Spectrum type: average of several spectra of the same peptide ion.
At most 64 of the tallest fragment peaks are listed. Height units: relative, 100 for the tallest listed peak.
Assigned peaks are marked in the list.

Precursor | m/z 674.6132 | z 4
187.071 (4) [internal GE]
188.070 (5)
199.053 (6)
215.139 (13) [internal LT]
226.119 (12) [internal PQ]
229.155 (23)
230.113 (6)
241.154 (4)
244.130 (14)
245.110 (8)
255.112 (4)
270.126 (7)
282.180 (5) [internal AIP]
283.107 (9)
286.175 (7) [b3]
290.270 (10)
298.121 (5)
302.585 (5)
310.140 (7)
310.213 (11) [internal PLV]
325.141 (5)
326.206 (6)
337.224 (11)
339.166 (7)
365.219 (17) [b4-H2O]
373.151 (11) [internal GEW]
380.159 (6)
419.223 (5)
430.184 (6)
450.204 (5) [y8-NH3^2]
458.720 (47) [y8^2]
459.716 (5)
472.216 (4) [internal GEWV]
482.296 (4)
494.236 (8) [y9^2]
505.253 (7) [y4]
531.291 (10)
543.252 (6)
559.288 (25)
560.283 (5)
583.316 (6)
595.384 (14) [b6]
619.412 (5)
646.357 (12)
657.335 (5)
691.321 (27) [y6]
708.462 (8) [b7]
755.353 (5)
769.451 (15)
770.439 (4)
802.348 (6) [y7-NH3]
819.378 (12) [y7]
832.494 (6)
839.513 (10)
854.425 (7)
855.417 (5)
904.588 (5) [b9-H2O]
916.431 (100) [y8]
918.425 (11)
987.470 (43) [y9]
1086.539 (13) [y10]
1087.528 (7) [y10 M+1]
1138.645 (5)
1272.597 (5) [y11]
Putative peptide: TAIPLVLLTMAIGEWVAPQGEQMAR
Reliability: 0.90
Modifications: none; Formula: C121H199N31O34S2; Calculated mass: 2694.4237 Da; Matched intensity: 56%; Cleavages seen: 10 of 24; Species: Escherichia coli; Order not shown by the fragments: T1-I3, P4-V6, L8-E14, G20-E21, Q22-R25

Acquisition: Biological source: Escherichia coli. Fragmentation | HCD.